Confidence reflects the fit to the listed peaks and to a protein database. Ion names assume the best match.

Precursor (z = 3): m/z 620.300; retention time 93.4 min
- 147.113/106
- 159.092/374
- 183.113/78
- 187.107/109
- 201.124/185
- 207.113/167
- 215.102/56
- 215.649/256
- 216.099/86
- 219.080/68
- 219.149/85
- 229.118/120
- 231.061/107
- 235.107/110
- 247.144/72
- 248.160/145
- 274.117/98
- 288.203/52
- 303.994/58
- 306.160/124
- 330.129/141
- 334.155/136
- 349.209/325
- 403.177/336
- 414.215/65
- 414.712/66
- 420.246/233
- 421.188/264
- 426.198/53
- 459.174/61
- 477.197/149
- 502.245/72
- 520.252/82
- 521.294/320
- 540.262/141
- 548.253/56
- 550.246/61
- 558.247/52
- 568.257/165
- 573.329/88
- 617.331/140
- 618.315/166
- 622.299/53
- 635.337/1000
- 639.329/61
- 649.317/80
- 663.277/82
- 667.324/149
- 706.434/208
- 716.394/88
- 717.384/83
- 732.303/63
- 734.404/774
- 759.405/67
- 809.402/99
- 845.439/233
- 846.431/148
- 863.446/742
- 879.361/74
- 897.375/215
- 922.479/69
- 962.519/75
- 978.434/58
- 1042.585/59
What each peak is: y1 147.113, immonium W 159.092, int. VD-CO 187.107, int. VE-CO 201.124, a2 207.113, int. VD 215.102, int. NT 216.099, int. FV-CO 219.149, int. VE 229.118, int. DD 231.061, b2 235.107, int. FV 247.144, y2 248.160, int. SW 274.117, int. WF-CO 306.160, int. VDD 330.129, int. WF 334.155, y3 349.209, b3-H2O 403.177, y4 420.246, b3 421.188, int. DDVE 459.174, int. FVDD 477.197, y5 521.294, a4 540.262, int. WFVD 548.253, b4-H2O 550.246, b4 568.257, y6-H2O 617.331, y6-NH3 618.315, y6 635.337, a5 639.329, b5-H2O 649.317, b5 667.324, y7-H2O 716.394, y7-NH3 717.384, y7 734.404, y8-H2O 845.439, y8 863.446, b7-H2O 879.361, b7 897.375, y9 962.519, b8-H2O 978.434
Match: FSWFVDDVEVNTATTK
How sure: 0.99
Mods: none; Neutral mass: 1857.878 Da; Residues the ladder does not order: F1-S2

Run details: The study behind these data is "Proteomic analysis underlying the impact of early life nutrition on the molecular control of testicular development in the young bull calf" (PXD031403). Origin (species): Bos taurus. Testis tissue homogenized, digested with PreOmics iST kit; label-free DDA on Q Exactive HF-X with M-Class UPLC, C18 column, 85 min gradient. Sample conditions: material: testes parenchyma. Proteolytic enzyme: trypsin. Fragmentation was done with HCD.